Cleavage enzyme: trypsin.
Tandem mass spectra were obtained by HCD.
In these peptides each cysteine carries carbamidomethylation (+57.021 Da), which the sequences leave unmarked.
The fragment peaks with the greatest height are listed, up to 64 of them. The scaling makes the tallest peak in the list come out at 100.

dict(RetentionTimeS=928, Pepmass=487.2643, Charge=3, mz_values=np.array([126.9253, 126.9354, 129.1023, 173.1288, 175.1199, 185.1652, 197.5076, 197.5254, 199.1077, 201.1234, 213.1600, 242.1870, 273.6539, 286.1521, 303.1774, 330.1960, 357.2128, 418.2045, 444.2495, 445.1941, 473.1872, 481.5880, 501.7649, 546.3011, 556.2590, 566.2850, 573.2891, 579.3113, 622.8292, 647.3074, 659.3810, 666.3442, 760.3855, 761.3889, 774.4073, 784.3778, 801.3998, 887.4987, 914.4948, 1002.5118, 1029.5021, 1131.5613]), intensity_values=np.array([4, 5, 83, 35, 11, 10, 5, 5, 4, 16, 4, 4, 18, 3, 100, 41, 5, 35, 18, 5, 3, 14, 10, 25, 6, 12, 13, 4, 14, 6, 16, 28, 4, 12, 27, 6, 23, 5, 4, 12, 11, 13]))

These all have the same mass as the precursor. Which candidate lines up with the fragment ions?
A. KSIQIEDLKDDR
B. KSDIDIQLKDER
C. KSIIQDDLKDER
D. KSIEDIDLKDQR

Best fit: D
The b and y ion matches total 6 for A, 4 for B, 5 for C and 20 for D.

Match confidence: 0.99
Identified fragments: y1 at 175.1199, y2 at 303.1774, y3 at 418.2045, y4 at 546.3011, y4^2 at 273.6539, y5 at 659.3810, y5^2 at 330.1960, y6 at 774.4073, y7 at 887.4987, y7^2 at 444.2495, y8 at 1002.5118, y8^2 at 501.7649, y9 at 1131.5613, y9^2 at 566.2850, y10^2 at 622.8292, y11^2 at 666.3442, b5 at 573.2891, b7 at 801.3998, b8 at 914.4948, b10^2 at 579.3113, y2-NH3 at 286.1521, b2-NH3 at 199.1077, b5-NH3 at 556.2590, b7-NH3 at 784.3778, p-NH3^3 at 481.5880, SI-CO internal at 173.1288, SI internal at 201.1234, LK internal at 242.1870, DLK internal at 357.2128, SIED internal at 445.1941, EDID internal at 473.1872